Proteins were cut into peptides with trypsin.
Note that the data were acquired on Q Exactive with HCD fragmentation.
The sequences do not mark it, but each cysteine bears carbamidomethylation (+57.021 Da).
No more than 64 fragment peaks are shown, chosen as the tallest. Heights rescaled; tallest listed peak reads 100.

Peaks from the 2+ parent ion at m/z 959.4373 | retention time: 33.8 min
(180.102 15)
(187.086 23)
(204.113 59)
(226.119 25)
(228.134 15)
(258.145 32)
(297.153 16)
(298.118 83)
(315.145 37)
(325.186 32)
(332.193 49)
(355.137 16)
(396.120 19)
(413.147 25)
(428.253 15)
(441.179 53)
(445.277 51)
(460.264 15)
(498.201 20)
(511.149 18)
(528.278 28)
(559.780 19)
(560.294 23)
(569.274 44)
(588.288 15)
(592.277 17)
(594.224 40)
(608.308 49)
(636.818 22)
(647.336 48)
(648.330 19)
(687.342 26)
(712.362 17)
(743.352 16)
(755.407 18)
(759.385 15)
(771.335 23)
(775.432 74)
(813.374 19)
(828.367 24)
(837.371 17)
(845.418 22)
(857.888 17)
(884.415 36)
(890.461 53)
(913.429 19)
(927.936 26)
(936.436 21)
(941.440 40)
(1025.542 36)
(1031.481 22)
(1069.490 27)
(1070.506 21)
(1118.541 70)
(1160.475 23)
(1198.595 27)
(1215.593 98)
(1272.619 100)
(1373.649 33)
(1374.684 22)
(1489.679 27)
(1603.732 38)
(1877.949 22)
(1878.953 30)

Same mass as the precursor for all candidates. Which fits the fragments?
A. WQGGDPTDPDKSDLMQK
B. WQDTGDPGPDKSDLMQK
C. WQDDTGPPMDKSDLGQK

Best fit: C
A count of matched b and y ions gives 4 for A, 6 for B and 15 for C.

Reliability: 99%
Marked peaks: y(3) at 332.193, y(4) at 445.277, y(5) at 560.294, y(6) at 647.336, y(7) at 775.432, y(8) at 890.461, y(10) at 1118.541, y(10) 2+ at 559.780, y(11) at 1215.593, y(11) 2+ at 608.308, y(12) at 1272.619, y(12) 2+ at 636.818, y(13) 2+ at 687.342, y(15) at 1603.732, b(2) at 315.145, y(2)-NH3 at 258.145, y(4)-NH3 at 428.253, y(11)-NH3 at 1198.595, y(16)-NH3 2+ at 857.888, b(2)-NH3 at 298.118, b(3)-NH3 at 413.147, internal-PPMD at 441.179, internal-PPMDK at 569.274